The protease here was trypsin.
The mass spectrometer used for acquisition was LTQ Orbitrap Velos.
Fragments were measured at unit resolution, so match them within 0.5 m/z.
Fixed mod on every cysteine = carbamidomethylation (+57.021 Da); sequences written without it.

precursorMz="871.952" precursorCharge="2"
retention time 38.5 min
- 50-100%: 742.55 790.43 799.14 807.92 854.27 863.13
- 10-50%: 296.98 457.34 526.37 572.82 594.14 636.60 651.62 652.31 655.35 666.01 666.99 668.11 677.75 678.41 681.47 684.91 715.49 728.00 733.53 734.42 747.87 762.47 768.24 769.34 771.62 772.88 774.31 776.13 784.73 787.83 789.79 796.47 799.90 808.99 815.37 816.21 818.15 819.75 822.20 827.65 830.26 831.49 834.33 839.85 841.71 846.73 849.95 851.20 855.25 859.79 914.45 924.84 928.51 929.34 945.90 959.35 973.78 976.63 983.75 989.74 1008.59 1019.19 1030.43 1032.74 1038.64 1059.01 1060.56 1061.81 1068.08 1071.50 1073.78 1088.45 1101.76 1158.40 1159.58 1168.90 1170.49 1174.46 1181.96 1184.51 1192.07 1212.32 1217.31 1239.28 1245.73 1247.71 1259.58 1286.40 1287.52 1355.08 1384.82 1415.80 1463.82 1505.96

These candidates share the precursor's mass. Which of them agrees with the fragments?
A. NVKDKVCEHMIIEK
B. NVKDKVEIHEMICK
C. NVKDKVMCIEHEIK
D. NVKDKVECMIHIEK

NVKDKVMCIEHEIK, choice C.

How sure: confident
Peak identities:
526.37 y4
655.35 y5
742.55 b12^2
768.24 y6
815.37 b7
863.13 p-18^2
928.51 y7
929.34 y7 M+1
1071.50 b9-17
1088.45 b9
1158.40 y9
1217.31 b10
1286.40 y10